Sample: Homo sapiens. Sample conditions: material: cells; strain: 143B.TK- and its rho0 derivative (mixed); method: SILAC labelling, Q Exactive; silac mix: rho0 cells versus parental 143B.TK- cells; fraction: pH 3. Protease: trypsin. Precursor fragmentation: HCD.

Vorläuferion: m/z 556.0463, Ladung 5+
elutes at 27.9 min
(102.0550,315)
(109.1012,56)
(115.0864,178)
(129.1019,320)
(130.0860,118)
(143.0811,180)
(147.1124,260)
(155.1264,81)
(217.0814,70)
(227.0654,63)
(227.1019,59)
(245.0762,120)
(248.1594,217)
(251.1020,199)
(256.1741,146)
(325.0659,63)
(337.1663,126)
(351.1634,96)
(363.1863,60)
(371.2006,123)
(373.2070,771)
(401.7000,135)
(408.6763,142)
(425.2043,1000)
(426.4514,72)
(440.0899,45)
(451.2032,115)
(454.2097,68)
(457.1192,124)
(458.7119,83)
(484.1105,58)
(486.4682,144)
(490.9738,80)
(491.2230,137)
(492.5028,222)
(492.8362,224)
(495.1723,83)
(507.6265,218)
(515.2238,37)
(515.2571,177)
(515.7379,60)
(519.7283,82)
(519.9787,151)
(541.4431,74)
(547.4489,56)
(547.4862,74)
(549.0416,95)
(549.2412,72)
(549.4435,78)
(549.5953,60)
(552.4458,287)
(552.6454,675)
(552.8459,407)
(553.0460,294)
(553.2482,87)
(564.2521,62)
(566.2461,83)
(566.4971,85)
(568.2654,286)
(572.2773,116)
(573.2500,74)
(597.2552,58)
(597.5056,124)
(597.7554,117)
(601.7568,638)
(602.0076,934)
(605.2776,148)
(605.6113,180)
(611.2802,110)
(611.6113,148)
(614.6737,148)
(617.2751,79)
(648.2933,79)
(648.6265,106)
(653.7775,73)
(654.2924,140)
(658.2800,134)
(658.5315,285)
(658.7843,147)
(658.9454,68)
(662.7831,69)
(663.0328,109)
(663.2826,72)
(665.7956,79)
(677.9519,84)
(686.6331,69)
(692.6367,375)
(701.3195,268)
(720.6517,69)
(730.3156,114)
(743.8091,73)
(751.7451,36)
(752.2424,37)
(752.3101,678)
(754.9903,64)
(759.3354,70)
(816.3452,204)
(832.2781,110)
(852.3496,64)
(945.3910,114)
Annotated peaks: 147.11 (y1 +K); 373.21 (y3 +PE); 617.28 (y5 +ED); 401.70 (y7++ +GK); 425.20 (y11+++); 759.34 (y13++ +ED); 568.27 (y15+++ +GK); 611.28 (y16+++ +E); 654.29 (y17+++ +E); 692.64 (y18+++ +D); 515.26 (b5); 572.28 (b6 +G); 701.32 (b7 +E); 351.16 (b7++); 816.35 (b8 +D); 408.68 (b8++); 945.39 (b9 +E); 752.31 (b14++); 658.95 (b18+++); 677.95 (b19+++ +G); 720.65 (b20+++ +K); 129.10 (y1-H2O); 130.09 (y1-NH3); 552.45 (precursor-H2O^5); 552.65 (precursor-NH3^5); 371.20 (RVD internal); 102.06 (Imm-E); 552.85 (precursor-NH3^5 13C); 553.05 (precursor-NH3^5 13C2); 553.25 (precursor-NH3^5 13C3); 611.61 (y16+++ 13C)
Assignment: GSRVDGEDEEGKEDGREEGKEDPEK
Estimated probability: 99%
Mods: none | Formula: C109H174N34O51 | Explained intensity: 49% | Backbone bonds with an ion: 13 of 24 | Taxon: Homo sapiens | Neutral mass: 2775.195 Da